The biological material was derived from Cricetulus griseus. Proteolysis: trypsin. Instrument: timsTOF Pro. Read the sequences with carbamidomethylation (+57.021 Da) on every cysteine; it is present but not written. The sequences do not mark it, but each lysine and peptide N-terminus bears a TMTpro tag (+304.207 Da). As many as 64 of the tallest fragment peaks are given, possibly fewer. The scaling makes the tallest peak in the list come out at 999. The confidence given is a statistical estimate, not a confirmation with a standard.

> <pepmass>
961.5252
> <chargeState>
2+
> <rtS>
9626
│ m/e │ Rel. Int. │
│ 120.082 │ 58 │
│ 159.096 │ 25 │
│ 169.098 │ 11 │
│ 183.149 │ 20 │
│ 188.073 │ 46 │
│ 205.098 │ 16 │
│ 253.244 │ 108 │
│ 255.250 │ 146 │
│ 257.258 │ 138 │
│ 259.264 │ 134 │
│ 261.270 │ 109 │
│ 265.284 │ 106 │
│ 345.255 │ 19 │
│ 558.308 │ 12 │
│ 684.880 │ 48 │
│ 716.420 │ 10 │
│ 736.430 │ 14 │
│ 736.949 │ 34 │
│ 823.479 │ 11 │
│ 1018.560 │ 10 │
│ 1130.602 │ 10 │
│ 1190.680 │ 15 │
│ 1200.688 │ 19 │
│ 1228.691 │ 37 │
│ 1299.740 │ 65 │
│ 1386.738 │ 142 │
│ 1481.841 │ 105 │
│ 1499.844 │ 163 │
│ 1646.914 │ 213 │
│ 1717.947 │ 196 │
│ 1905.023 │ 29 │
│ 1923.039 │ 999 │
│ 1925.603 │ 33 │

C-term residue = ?
Tryptophan, W.

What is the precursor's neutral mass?
That works out to 1921.036 Da: (m/z − 1.00728) × 2.

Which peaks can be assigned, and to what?
205.098 → y1
1018.560 → b7
558.308 → b8(2+)
1228.691 → b9
1299.740 → b10
1499.844 → b12
1646.914 → b13
1717.947 → b14
684.880 → b11-H2O(2+)
1481.841 → b12-H2O
120.082 → Imm-F

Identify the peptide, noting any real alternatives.
GRPTSTNPIASIFAW
Estimated confidence: high, 99%
Other possibilities: none

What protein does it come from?
Isocitrate dehydrogenase [NADP] (Idh2, G3IHC0), residues 361 to 375; number of other genes with the same peptide: 1.

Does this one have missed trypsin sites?
No, none.

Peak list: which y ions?
y1.

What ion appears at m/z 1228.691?
The ion b9 accounts for m/z 1228.691: the first 9 residues (GRPTSTNPI), charge 1+.